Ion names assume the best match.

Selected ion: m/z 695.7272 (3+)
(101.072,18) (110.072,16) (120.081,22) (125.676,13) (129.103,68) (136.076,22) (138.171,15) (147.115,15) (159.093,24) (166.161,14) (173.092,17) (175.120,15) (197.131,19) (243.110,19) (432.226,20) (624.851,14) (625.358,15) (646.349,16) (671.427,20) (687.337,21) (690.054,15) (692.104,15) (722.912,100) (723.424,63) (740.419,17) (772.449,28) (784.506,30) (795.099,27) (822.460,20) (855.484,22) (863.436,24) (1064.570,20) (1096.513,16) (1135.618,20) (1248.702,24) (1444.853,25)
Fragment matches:
y1 +R: 175.120
y6: 822.460
y8 +EI: 1064.570
y9 +A: 1135.618
y10 +L: 1248.702
y10++: 624.851
y12++ +PV: 722.912
y13++ +V: 772.449
b2 +QN: 243.110
a1: 101.072
parent-NH3+++: 690.054
imm. Y: 136.076
imm. W: 159.093
Assignment: QNIWVPVLAEIQDKIYR
Match confidence: near certain, 99%
Modifications: none
Calculated mass: 2084.1419 Da
Precursor error: +8.6 ppm
Explained intensity: 39%
Bonds covered: 8 of 16
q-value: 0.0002

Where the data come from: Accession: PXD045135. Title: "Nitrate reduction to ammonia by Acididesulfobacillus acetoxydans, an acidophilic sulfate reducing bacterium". Taxon: Acididesulfobacillus acetoxydans. Recorded for this sample: strain: DSM 29876; material: cells; medium: anoxic basal medium with glycerol and yeast extract; time: mid-exponential phase; treatment: sulfate as electron acceptor (20 mM sulfate). Digestion enzyme: trypsin. Tandem mass spectra were obtained on Orbitrap Exploris 480 by means of HCD fragmentation.